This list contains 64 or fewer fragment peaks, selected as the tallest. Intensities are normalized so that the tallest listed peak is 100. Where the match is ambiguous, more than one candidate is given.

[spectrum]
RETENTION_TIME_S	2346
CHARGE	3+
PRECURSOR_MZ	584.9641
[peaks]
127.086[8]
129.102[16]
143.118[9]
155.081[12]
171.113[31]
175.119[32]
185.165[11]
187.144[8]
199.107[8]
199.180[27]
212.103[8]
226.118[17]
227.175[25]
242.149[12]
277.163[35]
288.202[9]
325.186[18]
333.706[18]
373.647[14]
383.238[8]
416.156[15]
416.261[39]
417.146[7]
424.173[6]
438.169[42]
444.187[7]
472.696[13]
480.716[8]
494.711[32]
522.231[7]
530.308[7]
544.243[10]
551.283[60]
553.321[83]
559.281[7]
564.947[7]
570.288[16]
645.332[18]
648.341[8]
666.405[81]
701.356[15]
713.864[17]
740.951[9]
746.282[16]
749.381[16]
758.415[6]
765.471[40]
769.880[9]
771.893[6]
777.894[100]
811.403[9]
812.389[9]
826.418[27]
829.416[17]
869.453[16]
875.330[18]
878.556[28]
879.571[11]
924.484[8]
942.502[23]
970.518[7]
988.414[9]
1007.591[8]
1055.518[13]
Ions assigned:
  175.119 y1
  288.202 y2
  416.261 y3
  553.321 y4
  277.163 y4 2+
  666.405 y5
  333.706 y5 2+
  765.471 y6
  383.238 y6 2+
  878.556 y7
  1007.591 y8
  648.341 y10 2+
  713.864 y11 2+
  749.381 y12 2+
  777.894 y13 2+
  826.418 y14 2+
  551.283 y14 3+
  199.107 b2
  746.282 b7
  373.647 b7 2+
  875.330 b8
  438.169 b8 2+
  988.414 b9
  494.711 b9 2+
  544.243 b10 2+
  171.113 a2
  127.086 internal-PG-CO
  155.081 internal-PG
  226.118 internal-PGA
  242.149 internal-QL
Candidate peptides:
1. TPGAMEHELVLHQLR with a sodium ion in place of a proton (+21.982 Da); the site is not settled, fairly confident, 90%
Observed mass: 1751.870 Da

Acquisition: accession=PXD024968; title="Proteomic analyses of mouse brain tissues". The material is from Mus musculus. The protease used was trypsin. The fragmentation method was HCD, and the measurements were made on Q Exactive HF.